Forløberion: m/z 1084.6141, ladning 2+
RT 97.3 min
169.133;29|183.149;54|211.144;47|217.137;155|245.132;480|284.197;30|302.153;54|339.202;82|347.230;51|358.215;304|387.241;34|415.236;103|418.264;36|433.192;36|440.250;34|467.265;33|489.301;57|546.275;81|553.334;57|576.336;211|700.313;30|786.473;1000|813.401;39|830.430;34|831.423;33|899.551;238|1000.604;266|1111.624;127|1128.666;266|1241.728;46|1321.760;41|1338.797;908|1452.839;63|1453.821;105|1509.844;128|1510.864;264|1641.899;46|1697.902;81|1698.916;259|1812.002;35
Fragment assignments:
347.230  y3 +SLK
418.264  y4 +A
489.301  y5 +A
576.336  y6 +S
786.473  y8 +PI
899.551  y9 +L
1000.604  y10 +T
1128.666  y11 +Q
1241.728  y12 +I
1338.797  y13 +P
1452.839  y14 +N
1509.844  y15 +G
1697.902  y17 +GM
245.132  b2 +IM
358.215  b3 +I
830.430  b8
1111.624  y11-NH3
1321.760  y13-NH3
813.401  b8-NH3
217.137  a2
183.149  internal PI-CO
211.144  internal PI
284.197  internal IIG
302.153  internal IGM
339.202  internal PIQ
415.236  internal MIIG
440.250  internal PIQT
553.334  internal PIQTL
Potential peptides: {"IMIIGMGNPIQTLPISAASLK": "99%"}
Elemental formula: C97H170N24O27S2
Calculated mass: 2167.2109 Da
Precursor mass error: +1.3 ppm
Bond coverage: 15 of 20
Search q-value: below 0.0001
Residues whose order the peaks leave open: I1-M2, G5-M6, P14-I15, S19-K21

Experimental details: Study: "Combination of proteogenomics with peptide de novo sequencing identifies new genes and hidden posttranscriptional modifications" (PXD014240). Sample: Sordaria macrospora. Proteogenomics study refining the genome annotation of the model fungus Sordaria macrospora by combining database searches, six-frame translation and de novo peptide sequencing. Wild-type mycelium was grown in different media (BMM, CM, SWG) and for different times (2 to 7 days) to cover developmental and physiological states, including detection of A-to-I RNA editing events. Recorded for this sample: strain: R19027 (wild type); genotype: wild type; genome: PRJNA391581; material: mycelium; time: 7 days; medium: BMM liquid medium; method: trypsin digestion, pH 8. Digest: trypsin.